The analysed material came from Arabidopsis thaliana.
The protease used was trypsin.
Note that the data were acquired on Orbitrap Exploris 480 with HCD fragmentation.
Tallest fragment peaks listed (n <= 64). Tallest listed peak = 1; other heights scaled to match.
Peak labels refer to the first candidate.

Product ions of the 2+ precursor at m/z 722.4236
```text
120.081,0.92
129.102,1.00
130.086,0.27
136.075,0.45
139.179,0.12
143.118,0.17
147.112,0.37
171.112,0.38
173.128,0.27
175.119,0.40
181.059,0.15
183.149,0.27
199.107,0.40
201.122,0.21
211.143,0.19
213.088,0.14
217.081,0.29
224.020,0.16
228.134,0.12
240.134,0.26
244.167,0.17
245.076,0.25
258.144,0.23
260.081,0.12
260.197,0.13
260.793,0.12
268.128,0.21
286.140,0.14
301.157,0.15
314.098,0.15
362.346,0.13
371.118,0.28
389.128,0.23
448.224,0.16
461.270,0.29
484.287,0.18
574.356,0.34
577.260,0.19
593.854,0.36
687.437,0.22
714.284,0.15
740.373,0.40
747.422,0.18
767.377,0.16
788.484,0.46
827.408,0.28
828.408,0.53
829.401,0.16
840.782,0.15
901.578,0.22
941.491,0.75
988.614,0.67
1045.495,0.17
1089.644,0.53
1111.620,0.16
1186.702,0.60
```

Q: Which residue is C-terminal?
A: Lysine, written K.

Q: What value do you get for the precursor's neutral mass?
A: Subtract 1.00728 from the m/z and multiply the result by 2: 1442.833 Da.

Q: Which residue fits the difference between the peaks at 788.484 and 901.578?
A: A difference of 113.094 is observed; it matches leucine or isoleucine (L/I), residue mass 113.084.

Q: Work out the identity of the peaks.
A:
147.112: y1 +K
260.197: y2 +L
461.270: y4 +SN
574.356: y5 +L
687.437: y6 +L
788.484: y7 +T
901.578: y8 +I
988.614: y9 +S
1089.644: y10 +T
1186.702: y11 +P
593.854: y11++
258.144: b3 +GSI
129.102: y1-H2O
130.086: y1-NH3
240.134: b3-H2O
268.128: int PTS-H2O
286.140: int PTS

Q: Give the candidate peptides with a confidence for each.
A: GSIPTSITLLSNLK (prob. 99%)

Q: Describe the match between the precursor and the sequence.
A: A theoretical m/z of 722.4245 puts the error at -1.2 ppm.